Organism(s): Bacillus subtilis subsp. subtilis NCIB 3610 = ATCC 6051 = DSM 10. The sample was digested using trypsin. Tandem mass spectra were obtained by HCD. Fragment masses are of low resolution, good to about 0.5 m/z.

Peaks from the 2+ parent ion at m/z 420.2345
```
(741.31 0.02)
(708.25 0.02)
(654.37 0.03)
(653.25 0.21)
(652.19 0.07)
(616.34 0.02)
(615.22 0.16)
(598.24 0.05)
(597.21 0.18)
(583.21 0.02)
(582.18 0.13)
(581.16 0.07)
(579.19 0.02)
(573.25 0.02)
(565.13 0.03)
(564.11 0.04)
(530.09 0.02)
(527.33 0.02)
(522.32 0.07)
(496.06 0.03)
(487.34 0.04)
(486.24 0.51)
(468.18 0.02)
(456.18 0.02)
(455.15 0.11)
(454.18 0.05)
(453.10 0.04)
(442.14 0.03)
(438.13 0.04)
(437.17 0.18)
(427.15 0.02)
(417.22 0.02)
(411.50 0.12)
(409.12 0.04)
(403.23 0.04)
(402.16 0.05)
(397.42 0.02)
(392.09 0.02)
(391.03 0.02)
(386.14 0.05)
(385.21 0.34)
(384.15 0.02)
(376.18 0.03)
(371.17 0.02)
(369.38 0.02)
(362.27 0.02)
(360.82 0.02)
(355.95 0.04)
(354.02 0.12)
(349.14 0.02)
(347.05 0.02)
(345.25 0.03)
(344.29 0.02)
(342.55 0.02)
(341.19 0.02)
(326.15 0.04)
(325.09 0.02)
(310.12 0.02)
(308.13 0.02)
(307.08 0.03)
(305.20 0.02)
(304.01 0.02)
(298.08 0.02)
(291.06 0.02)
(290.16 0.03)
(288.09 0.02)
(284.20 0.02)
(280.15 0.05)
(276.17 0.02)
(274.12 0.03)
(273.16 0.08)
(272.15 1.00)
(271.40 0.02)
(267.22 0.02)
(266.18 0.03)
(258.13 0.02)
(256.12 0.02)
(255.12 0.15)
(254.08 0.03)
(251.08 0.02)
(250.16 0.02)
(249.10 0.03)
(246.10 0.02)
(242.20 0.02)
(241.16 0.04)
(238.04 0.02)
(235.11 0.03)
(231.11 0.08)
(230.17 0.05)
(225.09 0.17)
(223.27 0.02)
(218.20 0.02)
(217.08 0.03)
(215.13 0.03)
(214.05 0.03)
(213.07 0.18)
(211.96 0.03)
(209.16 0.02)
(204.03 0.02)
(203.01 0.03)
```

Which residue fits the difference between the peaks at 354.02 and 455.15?
A gap of 101.13 fits threonine (T), residue mass 101.05.

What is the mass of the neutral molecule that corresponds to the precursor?
838.454 Da, which is the difference m/z − 1.00728 multiplied by 2.

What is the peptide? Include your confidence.
(-17.03)-QLETLPR (fairly high)

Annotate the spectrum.
b2 at 225.09 | y2-18 at 254.08 | y2-17 at 255.12 | y2 at 272.15 | a3 at 326.15 | b3 at 354.02 | y3 at 385.21 | y3 M+1 at 386.14 | precursor-18^2 at 411.50 | b4-18 at 437.17 | b4 at 455.15 | b4 M+1 at 456.18 | y4 at 486.24 | y4 M+1 at 487.34 | y5-18 at 597.21 | y5 at 615.22 | y5 M+1 at 616.34

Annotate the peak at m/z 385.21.
m/z 385.21 is assigned as y3, that is, the last 3 residues (LPR), charge 1+.